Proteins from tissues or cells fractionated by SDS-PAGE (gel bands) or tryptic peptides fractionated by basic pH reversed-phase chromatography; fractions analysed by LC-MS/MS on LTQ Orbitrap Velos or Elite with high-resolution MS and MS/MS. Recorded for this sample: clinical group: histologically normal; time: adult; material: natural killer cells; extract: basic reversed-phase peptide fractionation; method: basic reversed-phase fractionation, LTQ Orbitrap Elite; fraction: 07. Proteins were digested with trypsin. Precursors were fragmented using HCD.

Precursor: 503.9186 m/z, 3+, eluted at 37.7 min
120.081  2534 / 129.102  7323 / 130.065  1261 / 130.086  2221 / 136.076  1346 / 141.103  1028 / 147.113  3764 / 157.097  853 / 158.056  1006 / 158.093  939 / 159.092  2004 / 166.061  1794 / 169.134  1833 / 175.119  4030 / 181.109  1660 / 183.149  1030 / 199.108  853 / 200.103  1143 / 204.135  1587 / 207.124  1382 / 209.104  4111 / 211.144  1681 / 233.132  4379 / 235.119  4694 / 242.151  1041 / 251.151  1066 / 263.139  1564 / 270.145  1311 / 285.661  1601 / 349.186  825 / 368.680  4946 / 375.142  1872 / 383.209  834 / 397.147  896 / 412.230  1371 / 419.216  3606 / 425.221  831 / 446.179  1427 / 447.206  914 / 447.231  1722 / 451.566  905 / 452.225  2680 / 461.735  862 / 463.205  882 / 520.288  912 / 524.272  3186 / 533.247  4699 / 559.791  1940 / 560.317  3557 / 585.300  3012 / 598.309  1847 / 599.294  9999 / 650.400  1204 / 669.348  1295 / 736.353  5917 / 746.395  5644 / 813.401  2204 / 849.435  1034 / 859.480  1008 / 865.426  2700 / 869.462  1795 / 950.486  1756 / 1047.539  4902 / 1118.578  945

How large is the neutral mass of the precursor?
Neutral mass: 1508.734 Da; formula: (m/z − 1.00728) × 3.

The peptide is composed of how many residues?
The peptide is 12 residues long.

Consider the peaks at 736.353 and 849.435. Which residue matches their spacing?
They sit 113.082 apart, and that matches leucine or isoleucine (L/I) (residue mass 113.084).

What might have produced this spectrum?
[Carbamyl]-NPHAPTIHFNYR - 0.99

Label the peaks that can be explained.
y1	175.119
y3	452.225
y4	599.294
y5	736.353
y5²⁺	368.680
y6	849.435
y6²⁺	425.221
y7	950.486
y8	1047.539
y8²⁺	524.272
y9	1118.578
y9²⁺	559.791
y10³⁺	419.216
y11³⁺	451.566
b1	158.056
b4	463.205
y1-NH3	158.093
b3-NH3	375.142
b4-NH3	446.179
internal APT	270.145
immonium F	120.081
immonium Y	136.076